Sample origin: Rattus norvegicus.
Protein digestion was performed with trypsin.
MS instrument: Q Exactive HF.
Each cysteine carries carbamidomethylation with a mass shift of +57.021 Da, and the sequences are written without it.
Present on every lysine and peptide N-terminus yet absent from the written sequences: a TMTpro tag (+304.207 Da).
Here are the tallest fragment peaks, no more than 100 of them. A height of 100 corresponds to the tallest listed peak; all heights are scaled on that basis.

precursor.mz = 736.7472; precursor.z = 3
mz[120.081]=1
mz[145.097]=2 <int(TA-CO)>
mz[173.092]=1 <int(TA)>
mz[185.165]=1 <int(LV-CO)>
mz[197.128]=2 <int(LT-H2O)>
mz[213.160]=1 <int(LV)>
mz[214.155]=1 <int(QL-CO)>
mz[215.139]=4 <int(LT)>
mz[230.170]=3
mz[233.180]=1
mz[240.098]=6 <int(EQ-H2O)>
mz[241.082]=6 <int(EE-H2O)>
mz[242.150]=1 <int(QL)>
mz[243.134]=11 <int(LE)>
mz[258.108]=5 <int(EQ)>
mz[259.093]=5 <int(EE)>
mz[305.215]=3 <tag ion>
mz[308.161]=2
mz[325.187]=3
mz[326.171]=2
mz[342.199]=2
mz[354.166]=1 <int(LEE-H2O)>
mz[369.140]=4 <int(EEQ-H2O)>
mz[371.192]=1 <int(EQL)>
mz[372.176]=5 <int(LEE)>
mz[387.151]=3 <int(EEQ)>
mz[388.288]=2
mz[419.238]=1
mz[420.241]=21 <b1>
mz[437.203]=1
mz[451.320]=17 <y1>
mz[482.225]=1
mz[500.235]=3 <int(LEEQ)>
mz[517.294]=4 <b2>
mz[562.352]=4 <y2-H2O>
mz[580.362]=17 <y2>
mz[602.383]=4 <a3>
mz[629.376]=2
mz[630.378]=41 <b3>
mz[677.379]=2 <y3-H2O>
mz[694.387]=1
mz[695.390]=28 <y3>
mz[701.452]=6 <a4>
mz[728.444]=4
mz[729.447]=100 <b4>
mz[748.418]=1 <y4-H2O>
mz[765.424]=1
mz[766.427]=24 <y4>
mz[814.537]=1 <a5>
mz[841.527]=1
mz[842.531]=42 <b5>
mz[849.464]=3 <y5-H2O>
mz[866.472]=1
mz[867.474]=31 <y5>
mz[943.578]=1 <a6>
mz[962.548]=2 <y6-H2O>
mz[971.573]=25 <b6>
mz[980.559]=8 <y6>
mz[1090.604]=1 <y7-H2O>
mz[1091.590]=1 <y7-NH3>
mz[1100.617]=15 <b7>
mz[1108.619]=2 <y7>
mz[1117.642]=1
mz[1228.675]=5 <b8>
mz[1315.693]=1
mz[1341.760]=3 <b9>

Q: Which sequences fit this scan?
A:
* DPLVLEEQLTADEK 99%

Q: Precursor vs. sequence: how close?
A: Referenced to the computed m/z of 736.7467, the error is +0.7 ppm.

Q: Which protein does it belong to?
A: Glutaryl-CoA dehydrogenase, mitochondrial (Gcdh, A6IY64), residues 61 to 74.

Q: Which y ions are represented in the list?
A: y1, y2, y3, y4, y5, y6 and y7.

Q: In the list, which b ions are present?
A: b1, b2, b3, b4, b5, b6, b7, b8 and b9.